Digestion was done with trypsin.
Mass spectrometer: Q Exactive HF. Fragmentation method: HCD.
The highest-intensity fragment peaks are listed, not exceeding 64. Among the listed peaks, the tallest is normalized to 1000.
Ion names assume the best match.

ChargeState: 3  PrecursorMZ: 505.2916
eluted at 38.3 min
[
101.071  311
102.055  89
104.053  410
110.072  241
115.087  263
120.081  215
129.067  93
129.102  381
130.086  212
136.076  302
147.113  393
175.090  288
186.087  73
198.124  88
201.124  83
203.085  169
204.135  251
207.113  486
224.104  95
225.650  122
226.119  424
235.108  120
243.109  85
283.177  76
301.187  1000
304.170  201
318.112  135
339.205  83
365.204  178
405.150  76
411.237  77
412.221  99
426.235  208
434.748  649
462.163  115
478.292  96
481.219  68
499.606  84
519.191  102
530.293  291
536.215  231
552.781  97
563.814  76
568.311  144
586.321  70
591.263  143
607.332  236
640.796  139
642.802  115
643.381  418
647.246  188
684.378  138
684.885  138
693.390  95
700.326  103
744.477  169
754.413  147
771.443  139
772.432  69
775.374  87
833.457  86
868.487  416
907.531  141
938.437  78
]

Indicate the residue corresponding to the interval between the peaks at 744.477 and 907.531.
The spacing comes out at 163.054. That corresponds to tyrosine (Y), residue mass 163.063.

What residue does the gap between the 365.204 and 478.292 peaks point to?
Spacing 113.088 -> leucine or isoleucine (L/I), residue mass 113.084.

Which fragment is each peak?
y1 +K = 147.113, y6 = 744.477, y7 +Y = 907.531, b3 +RHA = 365.204, b4 +L = 478.292, b5 +E = 607.332, b5++ = 304.170, b9++ = 563.814, b11++ +IQ = 684.378, y1-H2O = 129.102, y1-NH3 = 130.086, prec-NH3+++ = 499.606, immonium Q = 101.071, immonium E = 102.055, immonium H = 110.072, immonium Y = 136.076, b11++ isotope = 684.885

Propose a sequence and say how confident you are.
* RHALEYSLRIQK, 0.99
Probably co-isolated: MADSGGQPQLTQPGK, 3+, precursor 505.58. Ions: b2 = 203.085, y2 = 204.135, y3 = 301.187, b3 = 318.112, b5 = 462.163, y5 = 530.293, y6 = 643.381, b7 = 647.246, y8 = 868.487